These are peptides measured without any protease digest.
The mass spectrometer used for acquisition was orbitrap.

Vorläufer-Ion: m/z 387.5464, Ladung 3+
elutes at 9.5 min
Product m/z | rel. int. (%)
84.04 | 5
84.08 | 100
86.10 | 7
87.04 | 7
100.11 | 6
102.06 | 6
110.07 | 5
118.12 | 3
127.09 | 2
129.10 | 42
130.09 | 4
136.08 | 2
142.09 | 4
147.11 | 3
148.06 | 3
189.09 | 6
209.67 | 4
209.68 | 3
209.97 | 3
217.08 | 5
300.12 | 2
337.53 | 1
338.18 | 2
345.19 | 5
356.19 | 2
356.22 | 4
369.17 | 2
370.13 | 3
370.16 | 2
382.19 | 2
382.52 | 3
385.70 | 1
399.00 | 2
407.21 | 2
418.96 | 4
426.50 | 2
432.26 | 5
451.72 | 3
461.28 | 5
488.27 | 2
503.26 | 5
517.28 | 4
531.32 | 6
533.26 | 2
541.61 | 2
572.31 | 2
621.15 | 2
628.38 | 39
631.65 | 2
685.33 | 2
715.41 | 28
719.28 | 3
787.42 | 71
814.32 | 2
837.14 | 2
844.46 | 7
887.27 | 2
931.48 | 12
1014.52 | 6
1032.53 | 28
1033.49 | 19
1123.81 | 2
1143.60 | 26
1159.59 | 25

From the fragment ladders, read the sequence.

Precursor m/z 387.5464, charge 3+, neutral mass 1159.617 Da.

Reading from the C-terminal end, the y series starts at water plus a proton (19.018):
y1 147.11: +128.09 = K
y3 432.26: +285.15 = maybe E + R, or V + W; order not shown
y4 531.32: +99.06 = V
y5 628.38: +97.06 = P
y6 715.41: +87.03 = S
y7 844.46: +129.05 = E
y8 931.48: +87.02 = S
y9 1032.53: +101.05 = T
Step from the last y ion to MH+: 128.09 = K

b ions read from the N-terminal end; the starting point is a proton (1.007):
b 533.26: +532.25 = an unread stretch
b 1014.52: +481.26 = an unread stretch
Gap from the last b ion to MH+ - H2O: 128.09 = K

These steps get as far as KTSESPV<gap 285.15>K, leaving the gaps open.

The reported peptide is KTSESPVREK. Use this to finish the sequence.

RE weighs 285.144, for the gap of 285.15.
Peptide mass: 1159.620 Da (calculated).

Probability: 0.99
Fragment ions: 147.11 y1; 432.26 y3; 531.32 y4; 628.38 y5; 715.41 y6; 844.46 y7; 931.48 y8; 1032.53 y9; 533.26 b5; 1014.52 b9; 129.10 y1-H2O; 130.09 y1-NH3; 84.04 Imm-E-H2O; 84.08 Imm-K-NH3; 102.06 Imm-E